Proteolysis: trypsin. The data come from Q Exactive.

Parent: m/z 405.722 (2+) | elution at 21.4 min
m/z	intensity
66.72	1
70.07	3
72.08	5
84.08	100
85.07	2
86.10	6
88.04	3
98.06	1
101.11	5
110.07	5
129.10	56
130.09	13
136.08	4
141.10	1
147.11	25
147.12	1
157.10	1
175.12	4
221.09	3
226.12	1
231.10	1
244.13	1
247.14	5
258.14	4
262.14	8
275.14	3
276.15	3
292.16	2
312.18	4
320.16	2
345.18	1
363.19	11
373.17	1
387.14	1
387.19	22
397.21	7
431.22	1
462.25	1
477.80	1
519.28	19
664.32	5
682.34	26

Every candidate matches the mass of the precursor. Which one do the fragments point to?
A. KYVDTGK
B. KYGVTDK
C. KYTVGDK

B

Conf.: near certain
Annotated peaks: 72.08 -> imm(V), 84.08 -> imm(K-17), 88.04 -> imm(D), 101.11 -> a1, 129.10 -> y1-18, 130.09 -> y1-17, 136.08 -> imm(Y), 147.11 -> y1, 244.13 -> y2-18, 258.14 -> internal GVT, 262.14 -> y2, 275.14 -> b2-17, 292.16 -> b2, 320.16 -> internal YGV, 345.18 -> y3-18, 363.19 -> y3, 373.17 -> internal GVTD, 397.21 -> prec-17(2+), 431.22 -> b4-17, 462.25 -> y4, 519.28 -> y5, 664.32 -> b6, 682.34 -> y6